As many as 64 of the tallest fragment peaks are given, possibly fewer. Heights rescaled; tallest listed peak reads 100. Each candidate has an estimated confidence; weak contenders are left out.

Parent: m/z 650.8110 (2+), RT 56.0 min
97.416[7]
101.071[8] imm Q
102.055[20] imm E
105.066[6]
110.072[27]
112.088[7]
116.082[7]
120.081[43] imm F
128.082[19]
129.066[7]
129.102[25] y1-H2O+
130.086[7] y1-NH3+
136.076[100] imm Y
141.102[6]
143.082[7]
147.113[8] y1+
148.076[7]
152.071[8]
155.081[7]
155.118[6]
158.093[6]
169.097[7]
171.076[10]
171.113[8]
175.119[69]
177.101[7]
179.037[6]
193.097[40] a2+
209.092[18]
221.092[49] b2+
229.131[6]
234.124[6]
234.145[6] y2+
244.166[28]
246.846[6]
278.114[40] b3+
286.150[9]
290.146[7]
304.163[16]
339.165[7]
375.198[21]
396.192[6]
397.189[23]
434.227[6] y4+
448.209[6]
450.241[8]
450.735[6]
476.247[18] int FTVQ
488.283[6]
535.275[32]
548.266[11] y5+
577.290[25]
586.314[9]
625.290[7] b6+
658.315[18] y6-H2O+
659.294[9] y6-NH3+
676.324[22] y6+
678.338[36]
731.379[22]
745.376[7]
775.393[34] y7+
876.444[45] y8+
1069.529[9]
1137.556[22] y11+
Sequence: YGGFTVQNEASK, 99%
Calculated monoisotopic mass: 1299.6095 Da | Precursor error: -1.6 ppm | Share of listed intensity explained: 50% | Cleavages seen: 10 of 11 | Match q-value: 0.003 | Protein: Fibrinogen beta chain (Fgb, Q8K0E8) | Protein positions: 346-357 | Taxon: Mus musculus | Measured neutral mass: 1299.607 Da

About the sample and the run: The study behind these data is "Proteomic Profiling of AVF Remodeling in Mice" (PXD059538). The sample was taken from Mus musculus. The sample: material: inferior vena cava tissue; time: postoperative day 7. Proteolytic enzyme: trypsin. The instrument was Q Exactive HF.